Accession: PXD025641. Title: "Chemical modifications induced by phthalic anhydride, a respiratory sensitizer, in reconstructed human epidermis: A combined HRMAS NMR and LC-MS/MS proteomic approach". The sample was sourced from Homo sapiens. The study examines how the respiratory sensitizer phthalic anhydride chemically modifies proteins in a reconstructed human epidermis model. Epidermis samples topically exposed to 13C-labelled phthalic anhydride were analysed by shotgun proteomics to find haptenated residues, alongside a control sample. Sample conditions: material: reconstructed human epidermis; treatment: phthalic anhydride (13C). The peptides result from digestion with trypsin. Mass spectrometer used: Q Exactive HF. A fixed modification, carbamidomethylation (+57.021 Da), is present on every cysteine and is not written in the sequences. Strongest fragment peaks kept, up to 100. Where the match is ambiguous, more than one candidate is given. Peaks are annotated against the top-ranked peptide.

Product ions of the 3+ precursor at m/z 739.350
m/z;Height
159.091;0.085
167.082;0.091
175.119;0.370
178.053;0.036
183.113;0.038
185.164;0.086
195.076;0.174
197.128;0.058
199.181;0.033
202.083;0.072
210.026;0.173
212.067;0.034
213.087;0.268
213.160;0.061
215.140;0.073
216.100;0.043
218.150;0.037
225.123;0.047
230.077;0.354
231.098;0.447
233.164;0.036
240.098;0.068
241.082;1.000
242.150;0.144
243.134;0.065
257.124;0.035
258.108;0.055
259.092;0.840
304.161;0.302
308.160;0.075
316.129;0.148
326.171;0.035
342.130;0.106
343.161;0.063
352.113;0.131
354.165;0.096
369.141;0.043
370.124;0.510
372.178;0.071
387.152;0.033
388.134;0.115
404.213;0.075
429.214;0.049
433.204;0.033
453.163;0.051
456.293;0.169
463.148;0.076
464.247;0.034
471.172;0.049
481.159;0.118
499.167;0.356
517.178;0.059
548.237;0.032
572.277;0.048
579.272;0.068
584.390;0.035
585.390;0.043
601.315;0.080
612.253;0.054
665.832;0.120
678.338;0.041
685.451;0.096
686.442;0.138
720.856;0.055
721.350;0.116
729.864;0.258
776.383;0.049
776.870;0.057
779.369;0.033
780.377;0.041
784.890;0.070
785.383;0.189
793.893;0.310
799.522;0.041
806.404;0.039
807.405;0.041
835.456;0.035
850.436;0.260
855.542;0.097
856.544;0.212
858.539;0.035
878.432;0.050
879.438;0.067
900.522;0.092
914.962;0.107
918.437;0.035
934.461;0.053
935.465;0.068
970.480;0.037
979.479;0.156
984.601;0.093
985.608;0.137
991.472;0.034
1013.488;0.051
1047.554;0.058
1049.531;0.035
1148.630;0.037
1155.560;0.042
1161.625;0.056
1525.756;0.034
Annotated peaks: 175.12 [y1]; 304.16 [y2]; 433.20 [y3]; 601.32 [y9^2+]; 665.83 [y10^2+]; 729.86 [y11^2+]; 793.89 [y12^2+]; 850.44 [y13^2+]; 914.96 [y14^2+]; 979.48 [y15^2+]; 259.09 [b2]; 388.13 [b3]; 517.18 [b4]; 572.28 [y4-NH3]; 720.86 [y11-H2O^2+]; 721.35 [y11-NH3^2+]; 784.89 [y12-H2O^2+]; 785.38 [y12-NH3^2+]; 970.48 [y15-H2O^2+]; 241.08 [b2-H2O]; 370.12 [b3-H2O]; 499.17 [b4-H2O]; 612.25 [b5-H2O]; 231.10 [a2]; 215.14 [internal EL-CO]; 225.12 [internal EL-H2O]; 240.10 [internal QE-H2O]; 242.15 [internal LQ]; 243.13 [internal EL]; 257.12 [internal QQ]; 258.11 [internal QE]; 354.17 [internal EEL-H2O]; 369.14 [internal QEE-H2O]; 372.18 [internal EEL]; 387.15 [internal QEE]
Proposed peptide: EEEELQQEEEQLLREER [0.99]
Calculated mass: 2215.0240 Da
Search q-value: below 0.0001
Protein: Trichohyalin (TCHH, Q07283)
Organism: Homo sapiens
Observed mass: 2215.028 Da
Order not shown by the fragments: E9-R14